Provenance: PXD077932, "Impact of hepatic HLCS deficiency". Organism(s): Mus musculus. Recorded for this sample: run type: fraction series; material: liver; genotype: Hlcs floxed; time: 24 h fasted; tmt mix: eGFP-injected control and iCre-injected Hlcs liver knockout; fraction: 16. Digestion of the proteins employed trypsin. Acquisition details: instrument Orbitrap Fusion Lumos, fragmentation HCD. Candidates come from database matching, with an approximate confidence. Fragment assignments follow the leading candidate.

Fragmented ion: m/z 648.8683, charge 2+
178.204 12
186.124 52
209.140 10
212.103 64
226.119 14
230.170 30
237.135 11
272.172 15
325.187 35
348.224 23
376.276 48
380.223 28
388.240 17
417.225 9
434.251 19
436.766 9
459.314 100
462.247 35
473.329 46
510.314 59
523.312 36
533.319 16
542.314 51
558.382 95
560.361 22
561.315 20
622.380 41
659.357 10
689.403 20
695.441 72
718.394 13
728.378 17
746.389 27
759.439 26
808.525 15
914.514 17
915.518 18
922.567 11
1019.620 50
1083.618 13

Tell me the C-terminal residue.
Lysine, K.

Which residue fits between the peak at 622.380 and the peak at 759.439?
The observed gap, 137.059, agrees with the residue mass of histidine (H), 137.059.

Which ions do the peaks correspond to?
ion	m/z
y1 +K(+229.16)	376.276
y2 +M(+15.99)	523.312
y3 +V	622.380
y4 +H	759.439
y4²⁺	380.223
y5²⁺ +L	436.766
y7 +PN	1083.618
y7²⁺	542.314
y2-CH4SO	459.314
y3-CH4SO	558.382
y4-CH4SO	695.441
y4-CH4SO²⁺	348.224
y5-CH4SO	808.525
y6-CH4SO	922.567
y7-CH4SO	1019.620
y7-CH4SO²⁺	510.314
a2	186.124
int. PNL	325.187
int. PNLH	462.247
int. PNLHV	561.315
whole tag	230.170

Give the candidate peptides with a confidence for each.
NVPNLHVM(+15.99)K(+229.16) (prob. 99%)